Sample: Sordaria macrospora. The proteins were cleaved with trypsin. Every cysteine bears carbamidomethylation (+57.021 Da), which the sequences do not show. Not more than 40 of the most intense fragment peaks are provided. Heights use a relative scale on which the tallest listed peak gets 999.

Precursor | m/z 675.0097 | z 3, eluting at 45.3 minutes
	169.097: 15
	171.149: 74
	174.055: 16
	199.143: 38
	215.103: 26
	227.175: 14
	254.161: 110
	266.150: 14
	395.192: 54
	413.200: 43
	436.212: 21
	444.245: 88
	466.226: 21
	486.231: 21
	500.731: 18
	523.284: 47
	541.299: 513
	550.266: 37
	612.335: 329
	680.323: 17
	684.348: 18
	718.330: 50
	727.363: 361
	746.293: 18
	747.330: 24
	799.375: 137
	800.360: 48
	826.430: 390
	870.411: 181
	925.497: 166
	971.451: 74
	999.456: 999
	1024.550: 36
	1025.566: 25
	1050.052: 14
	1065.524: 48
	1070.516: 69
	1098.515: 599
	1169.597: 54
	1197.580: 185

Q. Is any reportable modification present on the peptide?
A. No.

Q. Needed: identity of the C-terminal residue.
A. Lysine, K.

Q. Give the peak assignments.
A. y4 at 444.245 | y5 +P at 541.299 | y6 +A at 612.335 | y7 +D at 727.363 | y8 +V at 826.430 | y9 +V at 925.497 | b2 +PR at 254.161 | b6 at 684.348 | b7 +D at 799.375 | b8 +A at 870.411 | b9 +E at 999.456 | b10 +V at 1098.515 | b11 +V at 1197.580 | y5-H2O at 523.284 | a9 at 971.451 | a11 at 1169.597 | int(AP) at 169.097 | int(VV-CO) at 171.149 | int(VV) at 199.143 | int(VD) at 215.103 | int(APP) at 266.150 | int(PPAE) at 395.192

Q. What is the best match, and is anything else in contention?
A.
#1 PRPGFEDAEVVVDAPPAEK | 99%